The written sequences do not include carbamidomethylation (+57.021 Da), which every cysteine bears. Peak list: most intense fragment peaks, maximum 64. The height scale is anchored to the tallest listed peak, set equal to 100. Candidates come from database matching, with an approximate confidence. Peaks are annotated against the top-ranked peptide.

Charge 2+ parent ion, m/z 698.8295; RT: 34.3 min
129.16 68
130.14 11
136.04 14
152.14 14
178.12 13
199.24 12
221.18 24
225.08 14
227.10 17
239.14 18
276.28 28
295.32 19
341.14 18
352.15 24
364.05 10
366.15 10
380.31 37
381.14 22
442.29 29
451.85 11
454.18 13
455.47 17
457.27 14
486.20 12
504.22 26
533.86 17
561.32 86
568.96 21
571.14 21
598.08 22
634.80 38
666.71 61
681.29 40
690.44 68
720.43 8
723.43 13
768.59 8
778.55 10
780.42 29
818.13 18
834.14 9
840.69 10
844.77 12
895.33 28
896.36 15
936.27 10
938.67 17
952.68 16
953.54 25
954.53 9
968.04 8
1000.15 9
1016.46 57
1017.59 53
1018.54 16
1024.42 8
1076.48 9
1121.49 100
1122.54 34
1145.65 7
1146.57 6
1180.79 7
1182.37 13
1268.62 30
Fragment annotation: Y immonium = 136.04, b_2 = 276.28, y_11++ = 561.32, y_12++ = 634.80, y_7 = 723.43, y_8 = 780.42, y_9 = 895.33, y_9 isotope = 896.36, y_10 = 1024.42, y_11 = 1121.49, y_11 isotope = 1122.54, y_12 = 1268.62
Top hit: KFPEDGSSPYGGR
Conf.: almost certain
Calculated mass: 1395.6419 Da; Bonds covered: 6 of 12; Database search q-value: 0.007; From protein: Fructose-1,6-bisphosphatase 1 (fbp1b, Q7T337); Species: Danio rerio; Precursor neutral mass: 1395.644 Da; Residues whose order the peaks leave open: S7-R13

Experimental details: The sample was prepared from Danio rerio. Recorded for this sample: material: extracellular vesicles. Proteolytic enzyme: trypsin. MS/MS on LTQ Orbitrap, fragmentation by HCD. MS2 resolution: low (0.5 m/z tolerance).